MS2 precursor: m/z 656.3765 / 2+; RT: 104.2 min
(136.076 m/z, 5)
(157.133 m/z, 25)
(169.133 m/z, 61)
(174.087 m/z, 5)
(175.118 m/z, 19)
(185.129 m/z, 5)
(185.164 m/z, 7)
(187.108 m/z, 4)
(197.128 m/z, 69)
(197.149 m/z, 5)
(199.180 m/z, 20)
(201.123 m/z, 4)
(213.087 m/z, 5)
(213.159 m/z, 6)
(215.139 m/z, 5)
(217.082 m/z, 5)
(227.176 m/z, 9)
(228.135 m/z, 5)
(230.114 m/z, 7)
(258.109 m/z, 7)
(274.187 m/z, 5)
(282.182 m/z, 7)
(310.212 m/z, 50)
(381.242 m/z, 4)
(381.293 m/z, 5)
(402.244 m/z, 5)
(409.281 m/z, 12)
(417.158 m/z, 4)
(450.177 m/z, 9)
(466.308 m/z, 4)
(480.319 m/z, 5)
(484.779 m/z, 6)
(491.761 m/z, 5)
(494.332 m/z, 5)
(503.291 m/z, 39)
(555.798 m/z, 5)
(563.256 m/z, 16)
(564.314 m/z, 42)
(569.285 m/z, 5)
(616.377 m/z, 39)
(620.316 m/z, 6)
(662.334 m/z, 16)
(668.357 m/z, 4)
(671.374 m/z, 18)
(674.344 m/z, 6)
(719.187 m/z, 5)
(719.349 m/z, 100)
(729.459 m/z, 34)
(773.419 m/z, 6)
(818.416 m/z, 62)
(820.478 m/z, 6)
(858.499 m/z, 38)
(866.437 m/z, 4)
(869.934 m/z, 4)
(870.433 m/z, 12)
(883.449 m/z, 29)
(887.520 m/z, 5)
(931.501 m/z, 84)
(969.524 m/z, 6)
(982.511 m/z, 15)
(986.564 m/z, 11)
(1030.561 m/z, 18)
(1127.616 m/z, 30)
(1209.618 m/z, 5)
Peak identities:
y1	175.118
y3	450.177
y4	563.256
y5	662.334
y6	719.349
y7	818.416
y8	931.501
y9	1030.561
y10	1127.616
y10^2+	564.314
b2	185.129
b3	282.182
b4	381.242
b5	494.332
y10-17^2+	555.798
a2	157.133
PV-28 internal	169.133
VL-28 internal	185.164
PV internal	197.128
VL internal	213.159
IPV internal	310.212
PVLV internal	409.281
Plausible peptides:
1) AIPVLVGVLC(+57.02)DR (confidence 0.99)
PTMs: carbamidomethylation on C10; Molecular formula: C58H102N16O16S; Calculated monoisotopic mass: 1310.7380 Da; Backbone bonds with an ion: 9 of 11; Observed mass: 1310.738 Da; Order not fixed by the main ion series: A1-I2, C10-D11
Probably mixed in: NSLKDLPDVQELITQVR/3 at m/z 656.70, with y2 274.187, y3 402.244, y4 503.291, y5 616.377, b6 671.374, y6 729.459, y7 858.499, b8 883.449, b9 982.511, y8 986.564

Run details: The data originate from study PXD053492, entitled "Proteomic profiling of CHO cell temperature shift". Species sampled: Cricetulus griseus. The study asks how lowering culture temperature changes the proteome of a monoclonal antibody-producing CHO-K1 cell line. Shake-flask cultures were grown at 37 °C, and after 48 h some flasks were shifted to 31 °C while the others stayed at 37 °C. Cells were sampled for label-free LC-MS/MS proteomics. Sample details: strain: CHO-K1 (monoclonal antibody producing); material: cells; medium: SFM-II; treatment: temperature shift to 31 °C. The digesting enzyme was trypsin. Spectra from Orbitrap Eclipse, fragmentation method HCD.